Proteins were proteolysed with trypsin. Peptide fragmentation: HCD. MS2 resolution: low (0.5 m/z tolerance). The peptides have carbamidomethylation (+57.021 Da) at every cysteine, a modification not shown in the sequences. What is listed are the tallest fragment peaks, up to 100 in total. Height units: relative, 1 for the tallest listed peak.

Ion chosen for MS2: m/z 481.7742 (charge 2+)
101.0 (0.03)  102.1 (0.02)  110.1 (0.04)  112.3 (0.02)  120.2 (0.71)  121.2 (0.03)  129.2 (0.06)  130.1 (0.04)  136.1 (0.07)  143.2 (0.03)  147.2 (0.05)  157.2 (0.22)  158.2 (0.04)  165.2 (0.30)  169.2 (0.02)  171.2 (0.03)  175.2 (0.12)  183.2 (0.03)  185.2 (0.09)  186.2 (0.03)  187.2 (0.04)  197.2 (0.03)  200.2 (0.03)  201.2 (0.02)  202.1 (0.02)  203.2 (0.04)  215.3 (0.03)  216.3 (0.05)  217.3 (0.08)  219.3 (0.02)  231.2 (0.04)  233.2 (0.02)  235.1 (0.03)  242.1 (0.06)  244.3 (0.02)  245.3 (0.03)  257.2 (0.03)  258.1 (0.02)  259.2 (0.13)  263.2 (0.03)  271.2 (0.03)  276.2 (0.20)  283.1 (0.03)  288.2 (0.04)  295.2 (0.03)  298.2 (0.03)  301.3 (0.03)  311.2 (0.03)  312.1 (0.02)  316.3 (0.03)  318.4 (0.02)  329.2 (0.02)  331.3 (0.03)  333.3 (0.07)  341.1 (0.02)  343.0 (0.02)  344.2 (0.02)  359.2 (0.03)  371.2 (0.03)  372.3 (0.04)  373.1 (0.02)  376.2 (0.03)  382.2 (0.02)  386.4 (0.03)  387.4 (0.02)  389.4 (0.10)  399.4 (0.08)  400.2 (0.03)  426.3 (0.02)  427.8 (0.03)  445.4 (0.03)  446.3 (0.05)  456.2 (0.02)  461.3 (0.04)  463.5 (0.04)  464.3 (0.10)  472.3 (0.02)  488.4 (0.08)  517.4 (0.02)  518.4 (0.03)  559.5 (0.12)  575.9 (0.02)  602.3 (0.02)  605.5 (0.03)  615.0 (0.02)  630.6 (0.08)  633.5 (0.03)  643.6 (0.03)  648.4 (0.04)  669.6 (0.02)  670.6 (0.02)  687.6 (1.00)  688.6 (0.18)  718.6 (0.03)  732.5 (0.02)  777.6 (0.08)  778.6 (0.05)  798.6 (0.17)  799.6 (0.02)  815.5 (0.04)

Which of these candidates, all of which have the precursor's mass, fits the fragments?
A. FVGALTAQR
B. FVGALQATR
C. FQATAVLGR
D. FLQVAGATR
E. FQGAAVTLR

Selected: E, FQGAAVTLR. Matched b and y ions by option: 4 for A, 6 for B, 6 for C, 7 for D and 12 for E.

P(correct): 0.99
Fragment ions:
  175.2 y1
  389.4 y3
  488.4 y4
  559.5 y5
  630.6 y6
  687.6 y7
  276.2 b2
  333.3 b3
  157.2 y1-H2O
  798.6 y8-NH3
  399.4 y8-H2O++
  259.2 b2-NH3
  688.6 y7 iso1
  799.6 y8-NH3 iso1